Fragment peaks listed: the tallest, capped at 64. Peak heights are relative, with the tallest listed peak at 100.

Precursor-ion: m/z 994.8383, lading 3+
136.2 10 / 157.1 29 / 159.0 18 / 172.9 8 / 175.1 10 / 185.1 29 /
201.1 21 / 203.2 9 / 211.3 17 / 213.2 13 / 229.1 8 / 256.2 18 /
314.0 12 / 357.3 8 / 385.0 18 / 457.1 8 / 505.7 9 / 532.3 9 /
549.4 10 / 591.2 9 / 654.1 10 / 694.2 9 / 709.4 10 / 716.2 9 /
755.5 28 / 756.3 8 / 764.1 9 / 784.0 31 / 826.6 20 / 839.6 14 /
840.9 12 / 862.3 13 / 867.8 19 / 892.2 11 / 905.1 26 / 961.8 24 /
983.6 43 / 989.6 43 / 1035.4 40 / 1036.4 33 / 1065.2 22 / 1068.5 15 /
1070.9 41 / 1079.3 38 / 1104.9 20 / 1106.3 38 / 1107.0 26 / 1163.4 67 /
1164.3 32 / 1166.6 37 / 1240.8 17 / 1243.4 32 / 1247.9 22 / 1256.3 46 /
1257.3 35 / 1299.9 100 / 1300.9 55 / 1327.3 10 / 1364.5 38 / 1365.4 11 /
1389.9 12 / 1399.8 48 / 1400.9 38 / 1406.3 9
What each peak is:
mz,ion
175.1,y1
549.4,y4
654.1,y11 2+
840.9,y15 2+
905.1,y16 2+
961.8,y17 2+
1035.4,y18 2+
1070.9,y19 2+
1106.3,y20 2+
1163.4,y21 2+
1256.3,y22 2+
1299.9,y23 2+
1364.5,y24 2+
1399.8,y25 2+
185.1,b2
256.2,b3
385.0,b4
357.3,a4
157.1,a2 or y1-H2O
532.3,y4-NH3 or y9 2+
159.0,W immonium
Best match: ALAESWNAAFLESSAKENQTAVDVFKR (99%)
Modified residues: none; Calculated mass: 2981.4883 Da; Mass error: +1.6 ppm; Intensity explained: 43%; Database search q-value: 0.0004; Order not fixed by the main ion series: A1-L2, S13-K16, E17-D23, V24-K26

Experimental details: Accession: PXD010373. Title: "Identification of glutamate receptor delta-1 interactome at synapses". The analysed material came from Mus musculus. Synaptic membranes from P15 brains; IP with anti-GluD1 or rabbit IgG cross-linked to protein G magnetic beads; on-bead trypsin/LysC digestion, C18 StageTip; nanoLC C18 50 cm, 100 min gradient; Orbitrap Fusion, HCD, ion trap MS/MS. Recorded for this sample: strain: Swiss; material: brain synaptic membrane fraction; time: postnatal day 15; extract: immunoprecipitation, on-bead tryptic digest. Proteolytic enzyme: trypsin. The mass spectrometer used was Orbitrap Fusion Lumos, with HCD as the fragmentation method. Low-resolution MS/MS; allow 0.5 m/z on fragment masses.